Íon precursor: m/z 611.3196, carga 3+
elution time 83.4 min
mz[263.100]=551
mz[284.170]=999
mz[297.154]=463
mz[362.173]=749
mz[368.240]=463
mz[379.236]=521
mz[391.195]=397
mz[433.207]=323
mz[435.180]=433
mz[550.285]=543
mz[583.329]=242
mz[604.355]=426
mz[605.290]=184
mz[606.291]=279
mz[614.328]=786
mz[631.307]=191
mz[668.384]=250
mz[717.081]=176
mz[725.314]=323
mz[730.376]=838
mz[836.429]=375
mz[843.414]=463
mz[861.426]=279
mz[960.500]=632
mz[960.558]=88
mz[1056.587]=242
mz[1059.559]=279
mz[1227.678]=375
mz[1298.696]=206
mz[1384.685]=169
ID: TAFDVAPAVVMFLGEHK
Estimated probability: 0.99
PTMs: none; Molecular formula: C85H130N20O23S; Monoisotopic mass: 1830.9338 Da; Error: +1.7 ppm; Explained intensity: 54%; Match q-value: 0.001; Protein match: Outer membrane protein beta-barrel domain-containing protein (Fjoh_1311, A5FKD0); Position in protein: 133-149; Species: Flavobacterium johnsoniae; Cleavage: one end was not made by the enzyme; Residues whose order the peaks leave open: T1-D4, P7-A8, L13-E15
Peak identities: [(263.10, "internal-FD"), (284.17, "y2+"), (433.21, "internal-AFDV"), (435.18, "b4+"), (583.33, "y5+"), (605.29, "b6+"), (614.33, "y11++"), (730.38, "y6+"), (843.41, "b16++"), (861.43, "y7+"), (960.50, "y8+"), (1059.56, "y9+"), (1227.68, "y11+"), (1298.70, "y12+")]

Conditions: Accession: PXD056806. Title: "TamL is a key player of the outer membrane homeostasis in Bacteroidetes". Sample organism: Flavobacterium johnsoniae. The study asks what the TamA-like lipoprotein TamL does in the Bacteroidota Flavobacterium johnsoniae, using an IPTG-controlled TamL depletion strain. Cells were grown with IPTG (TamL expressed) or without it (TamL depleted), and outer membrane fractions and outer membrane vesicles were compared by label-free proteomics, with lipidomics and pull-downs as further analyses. Sample conditions: medium: CYE medium. For digestion, trypsin was used. Data were collected on timsTOF Pro.